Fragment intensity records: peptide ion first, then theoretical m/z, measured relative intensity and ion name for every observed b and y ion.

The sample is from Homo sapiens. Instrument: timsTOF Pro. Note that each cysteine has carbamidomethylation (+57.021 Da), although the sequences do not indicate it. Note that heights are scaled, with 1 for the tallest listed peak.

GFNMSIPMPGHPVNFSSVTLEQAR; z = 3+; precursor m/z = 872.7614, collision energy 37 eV
319.140:0.58 [b3]
503.257:0.79 [y4]
537.213:0.33 [b5]
650.297:0.81 [b6]
724.381:0.53 [y13^2+]
869.947:0.27 [y16^2+]
878.390:0.48 [b8]
935.467:0.72 [y17^2+]
975.443:0.47 [b9]
983.994:0.50 [y18^2+]
990.521:0.46 [y9]
1040.536:1.00 [y19^2+]
1084.052:0.60 [y20^2+]
1149.572:0.38 [y21^2+]

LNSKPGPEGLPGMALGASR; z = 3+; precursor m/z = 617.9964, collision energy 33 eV
503.294:0.39 [y5]
656.838:1.00 [y14^2+]
675.348:0.17 [b14^2+]
705.371:0.55 [y7]
762.393:0.39 [y8]
769.411:0.80 [y16^2+]
812.927:0.82 [y17^2+]
859.445:0.56 [y9]

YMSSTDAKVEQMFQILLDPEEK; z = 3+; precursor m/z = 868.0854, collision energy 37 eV
502.251:0.84 [y4]
542.798:1.00 [y9^2+]
616.332:0.62 [y10^2+]
617.278:0.69 [y5]
686.300:0.79 [b12^2+]
730.362:0.86 [y6]
745.882:0.88 [y12^2+]
759.834:0.70 [b13^2+]
823.863:0.89 [b14^2+]
843.446:0.65 [y7]
956.530:0.42 [y8]
1051.003:0.75 [b18^2+]
1154.573:0.93 [y20^2+]
1164.050:0.58 [b20^2+]
1231.657:0.65 [y10]

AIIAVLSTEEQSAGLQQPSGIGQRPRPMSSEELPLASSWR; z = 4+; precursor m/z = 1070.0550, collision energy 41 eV
369.250:0.85 [b4]
468.318:0.79 [b5]
535.262:0.29 [y4]
581.402:1.00 [b6]
668.434:0.60 [b7]

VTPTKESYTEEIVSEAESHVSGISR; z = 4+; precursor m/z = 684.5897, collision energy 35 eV
201.123:0.57 [b2]
421.728:0.49 [y8^2+]
519.289:0.79 [y5]
521.767:1.00 [y10^2+]
586.289:0.31 [y11^2+]
618.357:0.22 [y6]
629.805:0.53 [y12^2+]
656.361:0.20 [b6]
679.339:0.39 [y13^2+]
755.416:0.23 [y7]
800.402:0.41 [y15^2+]
842.448:0.23 [y8]
864.924:0.73 [y16^2+]
915.447:0.40 [y17^2+]
971.490:0.49 [y9]
996.979:0.47 [y18^2+]
1040.495:0.47 [y19^2+]
1258.602:0.25 [y12]

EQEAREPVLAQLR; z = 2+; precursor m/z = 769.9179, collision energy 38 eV
387.151:0.79 [b3]
614.289:0.65 [b5]
743.332:0.80 [b6]
925.547:0.73 [y8]
939.453:0.81 [b8]
1081.648:1.00 [y9]
1123.574:0.88 [b10]
1251.633:0.54 [b11]

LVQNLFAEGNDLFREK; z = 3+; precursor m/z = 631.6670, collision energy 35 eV
341.218:0.59 [b3]
455.261:0.87 [b4]
692.409:0.86 [y5]
978.500:1.00 [y8]
1086.558:0.11 [b10]
1107.543:0.89 [y9]
1178.580:0.39 [y10]
1325.648:0.29 [y11]

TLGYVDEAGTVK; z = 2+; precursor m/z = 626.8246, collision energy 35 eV
404.250:1.00 [y4]
435.224:0.82 [b4]
604.330:0.97 [y6]
719.357:0.59 [y7]
818.425:0.56 [y8]
1038.510:0.96 [y10]

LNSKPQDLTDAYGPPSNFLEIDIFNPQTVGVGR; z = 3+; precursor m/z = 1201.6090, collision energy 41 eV
388.230:1.00 [y4]
537.788:0.95 [y10^2+]
716.405:0.58 [y7]
813.458:0.62 [y8]
842.912:0.53 [b16^2+]
896.484:0.78 [b8]
927.501:0.10 [y9]
973.468:0.62 [b18^2+]
1074.569:0.40 [y10]
1100.573:0.39 [y20^2+]
1303.648:0.70 [y24^2+]

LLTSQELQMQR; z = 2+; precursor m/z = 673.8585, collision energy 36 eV
227.175:0.33 [b2]
328.223:0.56 [b3]
434.218:0.38 [y3]
562.277:0.81 [y4]
672.356:0.37 [b6]
675.361:0.75 [y5]
804.403:0.60 [y6]
913.499:0.48 [b8]
932.462:0.56 [y7]
1019.494:0.64 [y8]
1120.542:1.00 [y9]

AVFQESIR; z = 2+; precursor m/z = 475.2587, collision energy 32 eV
318.181:0.37 [b3]
375.235:0.43 [y3]
504.278:0.55 [y4]
575.282:0.59 [b5]
632.336:0.52 [y5]
779.405:1.00 [y6]
878.473:0.60 [y7]

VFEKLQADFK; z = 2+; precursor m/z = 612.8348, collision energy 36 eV
294.181:1.00 [y2]
409.208:0.61 [y3]
504.282:0.32 [b4]
617.366:0.43 [b5]
721.388:0.58 [y6]
849.483:0.83 [y7]
931.488:0.48 [b8]
978.525:0.42 [y8]

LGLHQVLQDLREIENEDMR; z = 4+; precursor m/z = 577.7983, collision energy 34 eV
275.161:0.60 [b5^2+]
306.159:0.45 [y2]
421.186:0.37 [y3]
421.256:0.37 [b4]
549.314:0.16 [b5]
550.229:0.32 [y4]
648.383:0.57 [b6]
652.817:1.00 [y10^2+]
664.272:0.38 [y5]
701.894:0.34 [b12^2+]
710.330:0.53 [y11^2+]
761.467:0.11 [b7]
793.315:0.15 [y6]
822.957:0.46 [b14^2+]
830.902:0.45 [y13^2+]
944.465:0.59 [y15^2+]
944.500:0.27 [b16^2+]